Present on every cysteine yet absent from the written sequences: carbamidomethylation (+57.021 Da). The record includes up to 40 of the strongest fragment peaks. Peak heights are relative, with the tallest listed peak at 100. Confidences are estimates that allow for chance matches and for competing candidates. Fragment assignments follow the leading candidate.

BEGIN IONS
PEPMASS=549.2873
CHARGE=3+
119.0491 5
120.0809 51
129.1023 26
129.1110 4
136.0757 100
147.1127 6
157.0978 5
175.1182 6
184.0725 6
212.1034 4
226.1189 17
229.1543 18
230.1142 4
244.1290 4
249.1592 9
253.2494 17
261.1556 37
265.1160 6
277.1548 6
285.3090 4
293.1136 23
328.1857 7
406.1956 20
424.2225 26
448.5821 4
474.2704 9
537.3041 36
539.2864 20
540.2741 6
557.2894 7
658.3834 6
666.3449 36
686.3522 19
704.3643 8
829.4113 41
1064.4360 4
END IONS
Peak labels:
* 147.1127 = y1 +K
* 261.1556 = y2 +N
* 424.2225 = y3 +Y
* 537.3041 = y4 +L
* 666.3449 = y5 +E
* 829.4113 = y6 +Y
* 230.1142 = b2 +QT
* 557.2894 = b5 +VLD
* 704.3643 = b6 +F
* 129.1023 = y1-H2O
* 244.1290 = y2-NH3
* 212.1034 = b2-H2O
* 539.2864 = b5-H2O
* 540.2741 = b5-NH3
* 686.3522 = b6-H2O
* 249.1592 = int LY-CO
* 277.1548 = int LY
* 293.1136 = int YE
* 328.1857 = int VLD
* 406.1956 = int LYE
* 120.0809 = Imm-F
* 136.0757 = Imm-Y
Plausible peptides:
1. QTVLDFLYELYNK (prob. 99%)
PTMs: none | Calculated mass: 1644.8399 Da | Cleavages seen: 9 of 12 | Neutral mass: 1644.840 Da | Order not shown by the fragments: Q1-T2, V3-D5

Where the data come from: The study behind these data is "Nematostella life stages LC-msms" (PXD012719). The sample under study is from Nematostella vectensis. Proteins were cut into peptides with trypsin. For these measurements the instrument was Q Exactive. Peaks come from MaxQuant's processed lists, in which most multiply charged fragments are given as 1+.